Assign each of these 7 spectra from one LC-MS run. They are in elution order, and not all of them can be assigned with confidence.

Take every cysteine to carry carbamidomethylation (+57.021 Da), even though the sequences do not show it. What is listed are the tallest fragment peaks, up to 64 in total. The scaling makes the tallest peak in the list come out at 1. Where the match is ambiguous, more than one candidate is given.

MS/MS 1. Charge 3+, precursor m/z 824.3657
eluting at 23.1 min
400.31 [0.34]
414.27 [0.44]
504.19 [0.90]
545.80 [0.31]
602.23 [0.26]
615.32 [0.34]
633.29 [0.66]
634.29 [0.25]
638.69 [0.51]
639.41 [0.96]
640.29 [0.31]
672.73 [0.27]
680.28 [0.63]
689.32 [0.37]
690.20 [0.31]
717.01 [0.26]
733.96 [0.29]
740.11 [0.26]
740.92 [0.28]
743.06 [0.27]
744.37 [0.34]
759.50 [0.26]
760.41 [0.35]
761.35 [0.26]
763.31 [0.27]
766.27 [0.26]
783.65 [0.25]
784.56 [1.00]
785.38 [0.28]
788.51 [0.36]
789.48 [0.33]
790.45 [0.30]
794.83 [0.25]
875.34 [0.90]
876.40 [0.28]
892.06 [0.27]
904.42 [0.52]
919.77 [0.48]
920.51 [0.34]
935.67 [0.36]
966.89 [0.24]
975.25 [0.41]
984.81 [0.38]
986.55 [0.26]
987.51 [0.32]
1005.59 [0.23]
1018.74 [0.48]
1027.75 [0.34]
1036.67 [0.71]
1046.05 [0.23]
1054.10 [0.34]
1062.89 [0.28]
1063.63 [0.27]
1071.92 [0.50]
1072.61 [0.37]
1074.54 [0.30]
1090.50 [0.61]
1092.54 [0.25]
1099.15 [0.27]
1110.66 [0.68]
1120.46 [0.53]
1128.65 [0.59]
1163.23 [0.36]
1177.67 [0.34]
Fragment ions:
* 400.31 = b4
* 504.19 = y4
* 602.23 = b6
* 633.29 = y5
* 634.29 = y5 M+1
* 689.32 = b7
* 733.96 = y13++
* 761.35 = y6
* 784.56 = y14++
* 875.34 = y7
* 876.40 = y7 M+1
* 892.06 = y16++
* 904.42 = b9
* 919.77 = b18++
* 935.67 = y17++
* 1005.59 = b10
* 1036.67 = y19++
* 1071.92 = y20++
* 1090.50 = y9
* 1092.54 = b11
* 1099.15 = b21++
* 1128.65 = y21++
* 1163.23 = b22++
Ranked matches:
1) SQLASDSSQTSTTSSQNQENN[Deamidated]QK [low]
2) SQLASDSSQTSTTSSQNQEN[Deamidated]NQK [low]
3) SQLASDSSQTSTTSSQNQENNQ[Deamidated]K [very low]

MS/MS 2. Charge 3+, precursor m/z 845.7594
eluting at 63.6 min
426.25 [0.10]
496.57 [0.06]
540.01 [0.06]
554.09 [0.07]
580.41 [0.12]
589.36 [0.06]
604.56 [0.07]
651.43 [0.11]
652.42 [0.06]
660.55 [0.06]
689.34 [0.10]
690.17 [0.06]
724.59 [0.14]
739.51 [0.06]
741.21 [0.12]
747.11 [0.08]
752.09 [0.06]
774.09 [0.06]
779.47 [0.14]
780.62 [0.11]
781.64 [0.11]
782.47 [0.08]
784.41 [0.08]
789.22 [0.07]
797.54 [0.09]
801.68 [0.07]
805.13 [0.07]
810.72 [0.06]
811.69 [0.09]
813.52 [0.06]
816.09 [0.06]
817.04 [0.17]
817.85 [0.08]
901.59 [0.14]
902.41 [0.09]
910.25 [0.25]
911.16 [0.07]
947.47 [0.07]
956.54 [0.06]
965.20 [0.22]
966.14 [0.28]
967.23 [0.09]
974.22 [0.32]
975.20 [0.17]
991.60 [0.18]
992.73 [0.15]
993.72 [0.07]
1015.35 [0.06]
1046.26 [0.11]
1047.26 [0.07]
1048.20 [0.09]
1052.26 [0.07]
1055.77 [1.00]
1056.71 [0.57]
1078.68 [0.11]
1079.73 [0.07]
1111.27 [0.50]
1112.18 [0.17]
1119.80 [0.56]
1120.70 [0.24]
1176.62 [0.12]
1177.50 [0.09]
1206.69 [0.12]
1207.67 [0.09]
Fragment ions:
* 426.25 = b4
* 540.01 = y9++
* 589.36 = b5
* 651.43 = y5
* 652.42 = y5 M+1
* 660.55 = y12++
* 689.34 = y13++ or a6
* 724.59 = y14++
* 779.47 = y6
* 781.64 = y15++
* 817.04 = y22+++
* 910.25 = y17++
* 956.54 = b8-H2O
* 965.20 = y18-H2O++
* 974.22 = y18++
* 991.60 = y8
* 1055.77 = y19++
* 1078.68 = y9
* 1079.73 = y9 M+1
* 1119.80 = y20++
* 1206.69 = y11
* 1207.67 = y11 M+1
Ranked matches:
1) SPIQYQQENAGLGASPDKPYMIK [high]
Monoisotopic mass: 2534.2475 Da
Share of listed intensity explained: 46%

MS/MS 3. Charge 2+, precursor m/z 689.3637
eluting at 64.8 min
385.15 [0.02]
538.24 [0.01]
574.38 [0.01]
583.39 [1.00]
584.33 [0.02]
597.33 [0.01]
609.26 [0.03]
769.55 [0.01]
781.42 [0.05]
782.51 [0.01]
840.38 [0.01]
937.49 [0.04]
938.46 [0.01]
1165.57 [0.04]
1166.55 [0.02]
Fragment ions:
* 538.24 = y4
* 583.39 = y11++
* 597.33 = b6
* 609.26 = y5
* 781.42 = y7
* 782.51 = y7 M+1
* 937.49 = y9
* 938.46 = y9 M+1
* 1165.57 = y11
* 1166.55 = y11 M+1
Ranked matches:
1) IVPMGVTAAEYAR [fairly high]
Monoisotopic mass: 1376.7122 Da
Share of listed intensity explained: 95%

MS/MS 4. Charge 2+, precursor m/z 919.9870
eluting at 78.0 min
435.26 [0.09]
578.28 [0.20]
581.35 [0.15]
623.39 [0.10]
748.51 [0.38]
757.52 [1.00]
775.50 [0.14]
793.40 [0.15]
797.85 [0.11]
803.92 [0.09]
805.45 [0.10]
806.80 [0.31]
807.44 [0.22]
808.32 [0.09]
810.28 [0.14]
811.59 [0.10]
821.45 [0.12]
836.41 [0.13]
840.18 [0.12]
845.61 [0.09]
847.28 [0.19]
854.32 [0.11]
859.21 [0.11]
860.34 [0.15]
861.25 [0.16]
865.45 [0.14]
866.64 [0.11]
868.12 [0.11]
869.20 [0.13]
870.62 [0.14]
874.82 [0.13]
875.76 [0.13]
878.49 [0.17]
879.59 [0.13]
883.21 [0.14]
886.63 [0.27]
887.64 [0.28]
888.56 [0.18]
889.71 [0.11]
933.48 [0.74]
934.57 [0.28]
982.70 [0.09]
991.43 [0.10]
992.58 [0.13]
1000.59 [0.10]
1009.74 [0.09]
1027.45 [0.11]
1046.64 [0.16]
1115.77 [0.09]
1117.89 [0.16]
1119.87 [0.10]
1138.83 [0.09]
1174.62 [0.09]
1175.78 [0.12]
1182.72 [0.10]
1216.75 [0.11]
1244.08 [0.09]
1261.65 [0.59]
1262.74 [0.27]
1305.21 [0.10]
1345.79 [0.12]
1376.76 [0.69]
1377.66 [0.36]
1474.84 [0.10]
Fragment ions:
* 435.26 = a4
* 578.28 = b5
* 623.39 = y5
* 748.51 = y13-H2O++
* 757.52 = y13++
* 775.50 = b7-H2O
* 793.40 = b7
* 806.80 = y14++
* 836.41 = y7
* 933.48 = y8
* 934.57 = y8 M+1
* 1046.64 = y9
* 1174.62 = y10
* 1216.75 = b11
* 1261.65 = y11
* 1262.74 = y11 M+1
* 1345.79 = b12
* 1376.76 = y12
* 1377.66 = y12 M+1
* 1474.84 = b13
Ranked matches:
1) LLVHN[Deamidated]SQLPNVEEFAK [high]
Monoisotopic mass: 1837.9574 Da
Share of listed intensity explained: 52%

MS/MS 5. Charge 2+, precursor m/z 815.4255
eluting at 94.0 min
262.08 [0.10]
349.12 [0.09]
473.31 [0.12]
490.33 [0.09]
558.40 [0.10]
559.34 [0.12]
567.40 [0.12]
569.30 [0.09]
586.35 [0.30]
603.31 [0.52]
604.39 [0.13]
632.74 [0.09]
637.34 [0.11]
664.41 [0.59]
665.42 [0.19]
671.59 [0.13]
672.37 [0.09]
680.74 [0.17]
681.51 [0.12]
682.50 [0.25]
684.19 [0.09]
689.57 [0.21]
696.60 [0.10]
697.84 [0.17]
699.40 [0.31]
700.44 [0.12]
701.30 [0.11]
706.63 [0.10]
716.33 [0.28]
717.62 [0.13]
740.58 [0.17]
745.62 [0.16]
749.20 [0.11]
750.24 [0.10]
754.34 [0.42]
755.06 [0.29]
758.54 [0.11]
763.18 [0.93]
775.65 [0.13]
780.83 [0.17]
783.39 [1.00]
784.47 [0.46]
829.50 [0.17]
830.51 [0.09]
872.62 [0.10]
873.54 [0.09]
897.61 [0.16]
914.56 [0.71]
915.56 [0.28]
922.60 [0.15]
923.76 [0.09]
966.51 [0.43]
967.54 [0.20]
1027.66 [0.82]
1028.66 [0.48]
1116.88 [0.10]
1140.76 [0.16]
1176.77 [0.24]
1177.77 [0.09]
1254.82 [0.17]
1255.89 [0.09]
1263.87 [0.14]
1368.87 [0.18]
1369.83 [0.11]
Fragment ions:
* 262.08 = b2
* 473.31 = b4-NH3
* 490.33 = b4
* 567.40 = y5
* 586.35 = b5-NH3
* 603.31 = b5
* 604.39 = b5 M+1
* 664.41 = y6
* 665.42 = y6 M+1
* 689.57 = b12++
* 699.40 = b6-NH3
* 700.44 = b6-NH3 M+1
* 716.33 = b6
* 758.54 = y13++
* 763.18 = b13++
* 829.50 = b7
* 830.51 = b7 M+1
* 914.56 = y8
* 915.56 = y8 M+1
* 966.51 = b8
* 967.54 = b8 M+1
* 1027.66 = y9
* 1028.66 = y9 M+1
* 1140.76 = y10
* 1176.77 = b10
* 1177.77 = b10 M+1
* 1254.82 = y11
* 1255.89 = y11 M+1
* 1263.87 = b11
* 1368.87 = y12
* 1369.83 = y12 M+1
Ranked matches:
1) NFNNLIIHPLSNFS [high]
Monoisotopic mass: 1628.8311 Da
Share of listed intensity explained: 60%

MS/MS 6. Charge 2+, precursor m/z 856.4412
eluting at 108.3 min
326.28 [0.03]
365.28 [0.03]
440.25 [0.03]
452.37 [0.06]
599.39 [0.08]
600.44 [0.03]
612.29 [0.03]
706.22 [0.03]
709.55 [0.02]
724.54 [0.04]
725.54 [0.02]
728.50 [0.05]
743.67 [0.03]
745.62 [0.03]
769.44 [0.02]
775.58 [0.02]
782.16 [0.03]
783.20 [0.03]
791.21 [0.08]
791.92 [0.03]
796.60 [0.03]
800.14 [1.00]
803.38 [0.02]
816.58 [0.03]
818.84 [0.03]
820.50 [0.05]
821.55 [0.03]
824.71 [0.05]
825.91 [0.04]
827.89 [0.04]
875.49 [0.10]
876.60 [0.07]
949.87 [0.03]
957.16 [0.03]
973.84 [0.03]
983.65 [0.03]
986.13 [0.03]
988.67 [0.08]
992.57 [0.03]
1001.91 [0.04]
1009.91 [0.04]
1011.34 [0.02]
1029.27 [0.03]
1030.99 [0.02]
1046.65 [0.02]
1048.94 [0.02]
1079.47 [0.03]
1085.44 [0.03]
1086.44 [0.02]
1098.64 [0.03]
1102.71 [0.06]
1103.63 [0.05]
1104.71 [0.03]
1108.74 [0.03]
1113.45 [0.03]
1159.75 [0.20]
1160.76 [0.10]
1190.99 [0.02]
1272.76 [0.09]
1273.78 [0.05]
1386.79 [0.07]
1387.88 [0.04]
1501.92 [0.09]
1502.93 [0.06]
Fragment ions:
* 326.28 = b3
* 365.28 = y3
* 440.25 = b4
* 452.37 = y4
* 599.39 = y5
* 600.44 = y5 M+1
* 724.54 = b7
* 725.54 = b7 M+1
* 728.50 = y6
* 791.21 = y14-H2O++
* 800.14 = y14++
* 820.50 = b8-NH3
* 875.49 = y7
* 876.60 = y7 M+1
* 988.67 = y8
* 1102.71 = y9
* 1103.63 = y9 M+1
* 1159.75 = y10
* 1160.76 = y10 M+1
* 1272.76 = y11
* 1273.78 = y11 M+1
* 1386.79 = y12
* 1387.88 = y12 M+1
* 1501.92 = y13
* 1502.93 = y13 M+1
Ranked matches:
1) LPN[Deamidated]NLGNIFEFSFAK [medium]
2) LPNN[Deamidated]LGNIFEFSFAK [very low]

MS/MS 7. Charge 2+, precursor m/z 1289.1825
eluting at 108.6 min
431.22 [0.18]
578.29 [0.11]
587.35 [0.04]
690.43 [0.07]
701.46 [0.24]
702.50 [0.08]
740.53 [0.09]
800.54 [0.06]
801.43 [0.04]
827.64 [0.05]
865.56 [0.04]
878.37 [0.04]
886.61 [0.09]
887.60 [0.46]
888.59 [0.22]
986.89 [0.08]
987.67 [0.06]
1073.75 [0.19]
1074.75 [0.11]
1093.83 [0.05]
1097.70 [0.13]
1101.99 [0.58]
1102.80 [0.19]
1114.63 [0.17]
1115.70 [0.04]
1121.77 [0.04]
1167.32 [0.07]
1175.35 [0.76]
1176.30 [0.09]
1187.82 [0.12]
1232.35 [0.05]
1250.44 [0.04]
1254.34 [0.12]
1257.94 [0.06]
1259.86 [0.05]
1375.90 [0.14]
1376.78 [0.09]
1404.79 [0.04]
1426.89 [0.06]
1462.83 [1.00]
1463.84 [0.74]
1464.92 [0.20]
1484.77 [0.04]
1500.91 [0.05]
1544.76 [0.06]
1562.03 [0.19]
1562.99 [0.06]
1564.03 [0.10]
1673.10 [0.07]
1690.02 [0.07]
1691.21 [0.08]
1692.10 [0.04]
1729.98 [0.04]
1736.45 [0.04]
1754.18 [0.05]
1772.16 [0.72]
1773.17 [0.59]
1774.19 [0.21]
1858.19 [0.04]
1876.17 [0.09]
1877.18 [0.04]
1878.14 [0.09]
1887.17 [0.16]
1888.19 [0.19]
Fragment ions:
* 587.35 = y5
* 690.43 = b6
* 701.46 = y6
* 702.50 = y6 M+1
* 800.54 = y7
* 886.61 = y17++
* 887.60 = y8
* 888.59 = y8 M+1
* 986.89 = y9
* 1073.75 = y10
* 1074.75 = y10 M+1
* 1097.70 = b10-NH3
* 1101.99 = y21++
* 1114.63 = b10
* 1115.70 = b10 M+1
* 1175.35 = y22++
* 1187.82 = y11
* 1257.94 = y12-NH3
* 1375.90 = y13
* 1376.78 = y13 M+1
* 1462.83 = y14
* 1463.84 = y14 M+1
* 1562.03 = y15
* 1673.10 = b16-NH3
* 1690.02 = b16
* 1691.21 = b16 M+1
* 1754.18 = y17-H2O
* 1772.16 = y17
* 1773.17 = y17 M+1
* 1858.19 = b18-H2O
* 1876.17 = b18
* 1877.18 = b18 M+1
* 1887.17 = y18
* 1888.19 = y18 M+1
Ranked matches:
1) NIFPAFDPLVSTSNSVSVNIIGER at M+1 [high]
Monoisotopic mass: 2575.3282 Da
Share of listed intensity explained: 77%

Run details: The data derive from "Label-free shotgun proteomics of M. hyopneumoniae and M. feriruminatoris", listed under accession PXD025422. The study's record names Mesomycoplasma hyopneumoniae 232 and Mycoplasma feriruminatoris. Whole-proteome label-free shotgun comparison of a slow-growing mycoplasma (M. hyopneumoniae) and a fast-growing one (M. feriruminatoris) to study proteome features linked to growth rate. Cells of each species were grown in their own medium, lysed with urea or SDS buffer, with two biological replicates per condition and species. The sample: strain: 232; material: cells; medium: Hayflick medium without glucose with 0.5% sodium pyruvate; time: 48 h growth. Digestion: trypsin. The measurements used LTQ Orbitrap Velos as the mass spectrometer and CID for fragmentation. The fragment scans are low resolution (about ±0.5 m/z).